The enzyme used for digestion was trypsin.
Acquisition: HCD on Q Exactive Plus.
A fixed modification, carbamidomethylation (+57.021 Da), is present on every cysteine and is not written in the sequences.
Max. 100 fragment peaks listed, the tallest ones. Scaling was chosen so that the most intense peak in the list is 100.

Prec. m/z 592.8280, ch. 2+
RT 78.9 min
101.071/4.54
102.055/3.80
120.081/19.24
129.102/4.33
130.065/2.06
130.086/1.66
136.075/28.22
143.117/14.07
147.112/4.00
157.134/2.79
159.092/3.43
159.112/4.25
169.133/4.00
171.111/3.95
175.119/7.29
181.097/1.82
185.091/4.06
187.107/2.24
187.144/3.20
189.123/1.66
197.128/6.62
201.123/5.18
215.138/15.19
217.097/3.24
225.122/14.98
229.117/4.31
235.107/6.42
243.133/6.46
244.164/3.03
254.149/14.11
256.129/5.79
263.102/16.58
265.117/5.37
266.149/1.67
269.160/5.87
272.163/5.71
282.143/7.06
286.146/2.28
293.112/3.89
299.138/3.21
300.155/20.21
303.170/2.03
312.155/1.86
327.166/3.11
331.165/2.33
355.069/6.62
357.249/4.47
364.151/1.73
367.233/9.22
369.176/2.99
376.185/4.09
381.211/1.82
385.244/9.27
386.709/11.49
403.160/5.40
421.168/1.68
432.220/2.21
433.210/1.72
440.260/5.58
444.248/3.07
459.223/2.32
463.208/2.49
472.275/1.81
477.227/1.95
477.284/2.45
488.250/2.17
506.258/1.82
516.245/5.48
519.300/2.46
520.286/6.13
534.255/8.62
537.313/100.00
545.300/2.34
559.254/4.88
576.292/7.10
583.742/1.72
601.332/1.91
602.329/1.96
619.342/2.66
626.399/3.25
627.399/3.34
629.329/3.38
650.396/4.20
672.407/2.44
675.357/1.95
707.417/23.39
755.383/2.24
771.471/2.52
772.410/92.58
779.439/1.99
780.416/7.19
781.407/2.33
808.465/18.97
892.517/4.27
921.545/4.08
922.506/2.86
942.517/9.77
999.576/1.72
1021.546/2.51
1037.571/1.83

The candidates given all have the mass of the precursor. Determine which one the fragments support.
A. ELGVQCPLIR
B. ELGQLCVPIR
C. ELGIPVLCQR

Answer: C, ELGIPVLCQR.

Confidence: confident
Annotated peaks:
imm. Q 101.071
a1 102.055
y1 175.119
a2 215.138
b2-H2O 225.122
b2 243.133
a3 272.163
b3-H2O 282.143
b3 300.155
int. GIPV 367.233
y6++ 386.709
y3 463.208
y4 576.292
y5 675.357
y6-NH3 755.383
y6 772.410
y8 942.517
Likely also present: FDLTGIPPAPR (2+, m/z 592.33): b2 263.102, b3 376.185, y4 440.260, b5 534.255, y5 537.313, y6 650.396, y7 707.417, y8 808.465, y9 921.545